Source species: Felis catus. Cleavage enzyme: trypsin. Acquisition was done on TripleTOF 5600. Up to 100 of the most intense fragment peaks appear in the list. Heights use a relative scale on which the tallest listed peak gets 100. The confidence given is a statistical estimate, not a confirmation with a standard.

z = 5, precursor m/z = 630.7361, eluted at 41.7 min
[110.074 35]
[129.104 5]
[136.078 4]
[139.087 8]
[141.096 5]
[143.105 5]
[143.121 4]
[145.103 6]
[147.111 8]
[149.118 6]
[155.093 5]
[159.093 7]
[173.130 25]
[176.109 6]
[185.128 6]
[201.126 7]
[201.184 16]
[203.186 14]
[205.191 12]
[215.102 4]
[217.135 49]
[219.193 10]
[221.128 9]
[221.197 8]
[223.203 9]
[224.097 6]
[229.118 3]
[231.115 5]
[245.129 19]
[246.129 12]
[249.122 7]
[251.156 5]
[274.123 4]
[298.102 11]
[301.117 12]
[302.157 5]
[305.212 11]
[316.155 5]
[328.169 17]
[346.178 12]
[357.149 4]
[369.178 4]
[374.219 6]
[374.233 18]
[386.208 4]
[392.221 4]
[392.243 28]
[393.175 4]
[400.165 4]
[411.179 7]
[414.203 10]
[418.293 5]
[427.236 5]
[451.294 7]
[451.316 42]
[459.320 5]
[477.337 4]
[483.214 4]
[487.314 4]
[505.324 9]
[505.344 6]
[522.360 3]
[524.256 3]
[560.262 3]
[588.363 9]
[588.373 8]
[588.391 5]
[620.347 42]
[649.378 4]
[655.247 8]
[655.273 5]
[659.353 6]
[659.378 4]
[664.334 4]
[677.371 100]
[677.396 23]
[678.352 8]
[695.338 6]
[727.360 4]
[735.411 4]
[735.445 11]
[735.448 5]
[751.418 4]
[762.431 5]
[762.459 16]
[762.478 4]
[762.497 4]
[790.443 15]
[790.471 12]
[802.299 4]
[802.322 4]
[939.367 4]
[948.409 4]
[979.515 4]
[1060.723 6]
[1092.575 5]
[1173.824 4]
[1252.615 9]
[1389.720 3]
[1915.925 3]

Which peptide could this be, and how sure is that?
[iTRAQ8plex]-SLDGIPFTVDAGGLIHC[Carbamidomethyl]IEDFHK[iTRAQ8plex]
Conf.: 99%

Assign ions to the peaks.
110.074	imm. H
305.212	intact tag
392.243	b1
411.179	int. IHC[Carbamidomethyl]
451.316	y1
477.337	a2
487.314	b2-H2O
505.324	b2
588.373	y2
620.347	b3
649.378	a4
659.378	b4-H2O
677.371	b4
695.338	y8++
735.445	y3
762.459	a5
790.471	b5
979.515	y5
1092.575	y6
1252.615	y7
1915.925	y14